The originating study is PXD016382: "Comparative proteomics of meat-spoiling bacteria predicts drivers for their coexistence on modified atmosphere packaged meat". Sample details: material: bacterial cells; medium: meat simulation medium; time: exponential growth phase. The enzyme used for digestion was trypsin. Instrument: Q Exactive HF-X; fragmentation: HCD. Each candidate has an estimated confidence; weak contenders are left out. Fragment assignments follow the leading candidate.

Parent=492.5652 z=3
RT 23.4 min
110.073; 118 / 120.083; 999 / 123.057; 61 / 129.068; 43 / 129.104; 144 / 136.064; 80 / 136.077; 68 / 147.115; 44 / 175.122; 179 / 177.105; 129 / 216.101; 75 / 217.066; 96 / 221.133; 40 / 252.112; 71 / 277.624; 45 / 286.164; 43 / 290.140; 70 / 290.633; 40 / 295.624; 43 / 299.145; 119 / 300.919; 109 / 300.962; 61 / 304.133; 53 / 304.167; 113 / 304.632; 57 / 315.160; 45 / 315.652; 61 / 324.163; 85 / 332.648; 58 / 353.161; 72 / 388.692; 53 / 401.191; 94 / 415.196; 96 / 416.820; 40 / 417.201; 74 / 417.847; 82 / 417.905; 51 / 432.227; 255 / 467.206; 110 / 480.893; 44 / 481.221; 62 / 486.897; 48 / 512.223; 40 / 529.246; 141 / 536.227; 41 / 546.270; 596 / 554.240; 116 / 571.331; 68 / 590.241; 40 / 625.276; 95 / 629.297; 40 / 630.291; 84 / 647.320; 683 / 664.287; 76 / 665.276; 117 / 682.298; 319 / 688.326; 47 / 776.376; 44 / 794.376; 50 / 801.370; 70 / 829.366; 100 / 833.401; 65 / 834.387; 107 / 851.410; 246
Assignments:
175.122: y1+ +R
304.167: y2+ +E
432.227: y3+ +Q
546.270: y4+ +N
647.320: y5+ +T
324.163: y5++
851.410: y7+ +GF
216.101: b2+ +TN
353.161: b3+ +H
467.206: b4+ +N
554.240: b5+ +S
277.624: b5++
625.276: b6+ +A
682.298: b7+ +G
829.366: b8+ +F
415.196: y3-NH3+
529.246: y4-NH3+
630.291: y5-NH3+
315.160: y5-H2O++
315.652: y5-NH3++
776.376: y6-H2O+
388.692: y6-H2O++
833.401: y7-H2O+
834.387: y7-NH3+
417.201: y7-H2O++
536.227: b5-H2O+
304.133: b6-H2O++
304.632: b6-NH3++
664.287: b7-H2O+
665.276: b7-NH3+
332.648: b7-H2O++
801.370: a8+
129.068: int. AG
252.112: int. NH
110.073: H immonium
120.083: F immonium
Ranked matches: {"TNHNSAGFTNQER": "near certain"}
Precursor error: +12.8 ppm; Explained intensity: 75%; Bond coverage: 11 of 12; Precursor neutral mass: 1474.674 Da; Residues whose order the peaks leave open: T1-N2